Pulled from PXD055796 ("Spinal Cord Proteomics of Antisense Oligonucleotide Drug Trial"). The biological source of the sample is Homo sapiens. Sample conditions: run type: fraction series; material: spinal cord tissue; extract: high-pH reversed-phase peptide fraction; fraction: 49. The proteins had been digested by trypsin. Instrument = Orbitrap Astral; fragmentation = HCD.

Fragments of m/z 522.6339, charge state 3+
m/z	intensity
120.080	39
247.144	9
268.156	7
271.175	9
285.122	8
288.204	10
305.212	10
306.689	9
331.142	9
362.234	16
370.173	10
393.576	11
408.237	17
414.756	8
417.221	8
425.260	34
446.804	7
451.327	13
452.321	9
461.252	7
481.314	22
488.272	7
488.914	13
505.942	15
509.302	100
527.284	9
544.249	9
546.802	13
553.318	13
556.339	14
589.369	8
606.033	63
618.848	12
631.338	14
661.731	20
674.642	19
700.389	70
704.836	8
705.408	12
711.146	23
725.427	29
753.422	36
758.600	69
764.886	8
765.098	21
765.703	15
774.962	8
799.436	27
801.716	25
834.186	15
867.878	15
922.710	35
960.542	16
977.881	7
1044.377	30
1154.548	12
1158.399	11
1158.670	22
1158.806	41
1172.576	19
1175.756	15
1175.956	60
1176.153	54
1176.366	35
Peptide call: [TMTpro]-GFPFLFQHIR
Confidence: confident, 99%
PTMs: a TMTpro tag on the N-terminus
Explained intensity: 31%
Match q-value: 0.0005
Protein match: Ubiquitin carboxyl-terminal hydrolase 34 (USP34, Q70CQ2)
Location: 2549-2558
Order not fixed by the main ion series: I9-R10
Marked peaks: b2 (509.302); y5 (700.389); immonium F (120.080); b4 (753.422); y3 (425.260); a4 (725.427); y3-NH3 (408.237); y7 (960.542); b1 (362.234); b8-NH3²⁺ (631.338); y4 (553.318); y2 (288.204); tag ion (305.212); y2-NH3 (271.175)